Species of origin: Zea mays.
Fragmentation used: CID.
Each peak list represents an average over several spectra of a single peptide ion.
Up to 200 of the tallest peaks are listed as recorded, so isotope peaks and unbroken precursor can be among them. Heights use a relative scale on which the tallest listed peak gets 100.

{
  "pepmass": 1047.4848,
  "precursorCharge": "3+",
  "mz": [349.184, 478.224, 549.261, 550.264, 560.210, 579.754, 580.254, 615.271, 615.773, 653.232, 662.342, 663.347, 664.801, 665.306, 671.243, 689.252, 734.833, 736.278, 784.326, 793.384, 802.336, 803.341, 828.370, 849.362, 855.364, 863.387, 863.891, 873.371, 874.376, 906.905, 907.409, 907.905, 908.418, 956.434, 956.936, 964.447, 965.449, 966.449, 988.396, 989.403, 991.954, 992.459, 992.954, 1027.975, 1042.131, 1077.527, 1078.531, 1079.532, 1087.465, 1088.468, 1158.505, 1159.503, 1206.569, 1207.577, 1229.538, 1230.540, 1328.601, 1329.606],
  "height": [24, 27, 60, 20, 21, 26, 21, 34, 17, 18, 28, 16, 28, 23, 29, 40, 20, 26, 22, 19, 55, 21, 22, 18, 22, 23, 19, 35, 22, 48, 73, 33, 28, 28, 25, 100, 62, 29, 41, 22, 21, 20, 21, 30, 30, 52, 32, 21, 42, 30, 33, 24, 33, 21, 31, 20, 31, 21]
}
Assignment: EVEDSELADVAAVSAGNNYEIGNMIAEAMK
Posterior probability: 0.99
PTMs: none
Formula: C131H210N34O51S2
Theoretical neutral mass: 3139.4326 Da
Backbone bonds with an ion: 18 of 29
Ion assignments:
| m/z | ion |
|---|---|
| 349.184 | y3 |
| 478.224 | y4 |
| 549.261 | y5 |
| 550.264 | y5+i |
| 560.210 | b5 |
| 662.342 | y6 |
| 663.347 | y6+i |
| 671.243 | b6-H2O |
| 689.252 | b6 |
| 784.326 | b7-H2O |
| 793.384 | y7 |
| 802.336 | b7 |
| 803.341 | b7+i |
| 855.364 | b8-H2O |
| 863.387 | y16²⁺ |
| 863.891 | y16²⁺+i |
| 873.371 | b8 |
| 874.376 | b8+i |
| 906.905 | y17²⁺ |
| 907.409 | y17²⁺+i |
| 907.905 | y17²⁺+2i |
| 908.418 | y17²⁺+3i |
| 956.434 | y18²⁺ |
| 956.936 | y18²⁺+i |
| 964.447 | y9 |
| 965.449 | y9+i |
| 966.449 | y9+2i |
| 988.396 | b9 |
| 989.403 | b9+i |
| 991.954 | y19²⁺ |
| 992.459 | y19²⁺+i |
| 992.954 | y19²⁺+2i |
| 1077.527 | y10 |
| 1078.531 | y10+i |
| 1079.532 | y10+2i |
| 1087.465 | b10 |
| 1088.468 | b10+i |
| 1158.505 | b11 |
| 1159.503 | b11+i |
| 1206.569 | y11 |
| 1207.577 | y11+i |
| 1229.538 | b12 |
| 1230.540 | b12+i |
| 1328.601 | b13 |
| 1329.606 | b13+i |